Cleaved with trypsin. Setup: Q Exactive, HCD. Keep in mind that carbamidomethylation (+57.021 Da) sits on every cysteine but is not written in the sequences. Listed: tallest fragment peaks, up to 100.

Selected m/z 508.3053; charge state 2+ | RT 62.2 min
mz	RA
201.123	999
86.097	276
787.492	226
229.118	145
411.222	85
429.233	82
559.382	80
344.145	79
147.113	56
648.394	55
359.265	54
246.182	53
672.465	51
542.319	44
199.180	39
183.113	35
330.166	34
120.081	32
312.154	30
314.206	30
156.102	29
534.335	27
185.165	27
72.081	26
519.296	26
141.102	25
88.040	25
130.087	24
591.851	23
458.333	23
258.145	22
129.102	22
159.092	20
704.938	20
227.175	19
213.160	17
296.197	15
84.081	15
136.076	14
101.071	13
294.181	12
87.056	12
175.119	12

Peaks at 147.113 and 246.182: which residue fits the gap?
Between the peaks lies a gap of 99.069, matching valine (V), for which the residue mass is 99.068.

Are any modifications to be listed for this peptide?
The answer is no.

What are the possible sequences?
DIDITVIVK
Reliability: 0.99

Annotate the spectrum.
147.113  y1
246.182  y2
359.265  y3
458.333  y4
559.382  y5
672.465  y6
787.492  y7
229.118  b2
344.145  b3
129.102  y1-18
130.087  y1-17
88.040  a1
201.123  a2
185.165  internal VI-28
213.160  internal VI
296.197  internal ITV-18
312.154  internal DIT-18
314.206  internal ITV
330.166  internal DIT
429.233  internal DITV
72.081  imm V
84.081  imm K-17
86.097  imm L/I

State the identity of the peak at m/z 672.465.
The peak at m/z 672.465 belongs to y6, i.e. the last 6 residues (ITVIVK), charge 1+.